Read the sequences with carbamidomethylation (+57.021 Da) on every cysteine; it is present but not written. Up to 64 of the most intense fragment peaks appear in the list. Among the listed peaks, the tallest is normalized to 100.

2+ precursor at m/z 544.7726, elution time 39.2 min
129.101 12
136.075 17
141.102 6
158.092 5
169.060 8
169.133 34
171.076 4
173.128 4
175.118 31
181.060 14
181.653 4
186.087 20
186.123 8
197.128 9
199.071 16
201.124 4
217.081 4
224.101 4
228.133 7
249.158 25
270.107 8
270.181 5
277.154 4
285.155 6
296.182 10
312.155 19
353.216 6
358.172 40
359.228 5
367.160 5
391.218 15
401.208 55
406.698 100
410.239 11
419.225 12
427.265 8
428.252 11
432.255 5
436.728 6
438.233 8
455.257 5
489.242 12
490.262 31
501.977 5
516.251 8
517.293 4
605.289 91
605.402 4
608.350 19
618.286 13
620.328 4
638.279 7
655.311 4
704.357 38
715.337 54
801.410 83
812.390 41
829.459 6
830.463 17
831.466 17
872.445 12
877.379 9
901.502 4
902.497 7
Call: YLPPEAQDR
Assignment confidence: firm
PTMs: none
Chemical formula: C48H73N13O16
Monoisotopic mass: 1087.5298 Da
Explained intensity: 33%
From protein: Putative S-adenosyl-L-methionine-dependent methyltransferase Rv0726c (Rv0726c, P9WFI7)
Residues: 196-204
Taxon: Mycobacterium tuberculosis
Order taken from the database: Y1-L2, A6-D8
Fragment annotation: 136.075 -> immonium Y, 158.092 -> y1-NH3, 175.118 -> y1, 249.158 -> a2, 277.154 -> b2, 358.172 -> y6 2+, 406.698 -> y7 2+, 489.242 -> y4, 618.286 -> y5, 638.279 -> internal-PPEAQD, 715.337 -> y6, 812.390 -> y7
Likely co-fragmented peptide: ESAPVDVTDR (2+, m/z 544.76): 217.081 -> b2, 490.262 -> y4, 605.289 -> y5, 704.357 -> y6, 801.410 -> y7, 872.445 -> y8

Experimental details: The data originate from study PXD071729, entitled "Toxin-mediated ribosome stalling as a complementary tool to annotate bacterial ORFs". Origin (species): Mycobacterium tuberculosis H37Rv. The proteins underwent trypsin digestion. Mass spectrometer: Orbitrap Eclipse.